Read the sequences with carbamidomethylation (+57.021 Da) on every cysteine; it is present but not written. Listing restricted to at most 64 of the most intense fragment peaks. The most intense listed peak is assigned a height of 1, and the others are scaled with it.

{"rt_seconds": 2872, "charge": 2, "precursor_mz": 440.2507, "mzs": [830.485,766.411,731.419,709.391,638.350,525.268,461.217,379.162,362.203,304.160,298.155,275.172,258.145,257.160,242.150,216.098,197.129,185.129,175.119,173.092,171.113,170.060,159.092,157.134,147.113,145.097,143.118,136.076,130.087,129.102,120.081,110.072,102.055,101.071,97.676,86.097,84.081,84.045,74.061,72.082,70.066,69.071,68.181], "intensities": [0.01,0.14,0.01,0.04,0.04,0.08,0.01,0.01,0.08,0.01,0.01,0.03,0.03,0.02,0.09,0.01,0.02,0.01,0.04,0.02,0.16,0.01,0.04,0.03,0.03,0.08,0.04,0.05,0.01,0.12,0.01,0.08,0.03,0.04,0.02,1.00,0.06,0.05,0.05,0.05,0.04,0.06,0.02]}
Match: IGALYSQK (prob. 99%)
Mods: none
Calculated monoisotopic mass: 878.4862 Da
Matched intensity: 77%
Cleavages seen: 7 of 7
Protein: Uncharacterized protein (LtaPh_1912651, A0A640KEC3)
Observed mass: 878.487 Da
Order not fixed by the main ion series: none
Interpreted peaks:
84.045,immonium Q-NH3
84.081,immonium K-NH3
86.097,immonium L/I
101.071,immonium Q
129.102,y1-H2O+
130.087,y1-NH3+
136.076,immonium Y
143.118,a2+
147.113,y1+
157.134,int. AL-CO
171.113,b2+
185.129,int. AL
216.098,int. SQ
242.150,b3+
257.160,y2-H2O+
258.145,y2-NH3+
275.172,y2+
362.203,y3+
379.162,int. YSQ
525.268,y4+
638.350,y5+
709.391,y6+
766.411,y7+

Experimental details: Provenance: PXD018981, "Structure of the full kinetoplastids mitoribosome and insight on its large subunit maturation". The study covers Leishmania tarentolae and Trypanosoma cruzi cruzi. Digest: trypsin. Instrument and fragmentation method: Q Exactive, HCD.